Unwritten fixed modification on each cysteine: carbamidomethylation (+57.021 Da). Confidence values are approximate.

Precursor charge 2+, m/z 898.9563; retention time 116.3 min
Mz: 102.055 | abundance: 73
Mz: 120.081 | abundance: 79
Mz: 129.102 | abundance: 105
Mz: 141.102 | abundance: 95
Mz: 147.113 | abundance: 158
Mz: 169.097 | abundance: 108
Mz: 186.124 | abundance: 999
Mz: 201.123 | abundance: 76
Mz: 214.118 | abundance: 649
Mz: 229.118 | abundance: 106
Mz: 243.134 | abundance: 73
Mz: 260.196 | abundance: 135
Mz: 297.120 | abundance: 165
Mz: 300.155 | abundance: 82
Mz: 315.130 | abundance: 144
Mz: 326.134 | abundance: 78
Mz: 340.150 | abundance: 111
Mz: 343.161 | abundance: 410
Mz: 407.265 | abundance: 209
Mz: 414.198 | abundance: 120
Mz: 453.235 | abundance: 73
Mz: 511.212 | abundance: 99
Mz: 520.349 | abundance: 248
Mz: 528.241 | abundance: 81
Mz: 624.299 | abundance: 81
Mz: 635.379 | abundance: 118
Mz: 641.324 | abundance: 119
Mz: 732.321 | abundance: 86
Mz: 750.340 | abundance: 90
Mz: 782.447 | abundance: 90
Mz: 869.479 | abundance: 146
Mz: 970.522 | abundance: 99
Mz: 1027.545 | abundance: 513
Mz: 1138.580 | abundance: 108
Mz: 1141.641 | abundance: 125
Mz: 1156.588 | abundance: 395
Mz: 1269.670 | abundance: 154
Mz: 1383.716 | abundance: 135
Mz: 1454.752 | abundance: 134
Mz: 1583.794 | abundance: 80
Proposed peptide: NVEANLEGTSFDLFIK
Probability correct: 0.99
Calculated monoisotopic mass: 1795.8992 Da
Mass error: -0.7 ppm
Share of listed intensity explained: 90%
Backbone bonds with an ion: 14 of 15
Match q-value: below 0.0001
Stretches of unproven order: N1-V2
Fragment annotation: 102.06 imm(E), 120.08 imm(F), 129.10 y1-18, 147.11 y1, 186.12 a2, 201.12 internal VE-28, 214.12 b2, 229.12 internal VE, 243.13 internal LE, 260.20 y2, 297.12 internal EAN-18, 300.16 internal VEA, 315.13 internal EAN, 326.13 b3-17, 343.16 b3, 407.27 y3, 414.20 b4, 511.21 b5-17, 520.35 y4, 528.24 b5, 624.30 b6-17, 635.38 y5, 641.32 b6, 782.45 y6, 869.48 y7, 970.52 y8, 1027.55 y9, 1138.58 y10-18, 1156.59 y10, 1269.67 y11, 1383.72 y12, 1454.75 y13, 1583.79 y14

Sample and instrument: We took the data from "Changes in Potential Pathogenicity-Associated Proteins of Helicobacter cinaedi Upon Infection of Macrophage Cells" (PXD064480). The origin of the sample is Helicobacter cinaedi CCUG 18818 = ATCC BAA-847. Conditions of this sample: strain: ATCC BAA-847. Cleaved with trypsin. Data were collected on Q Exactive HF.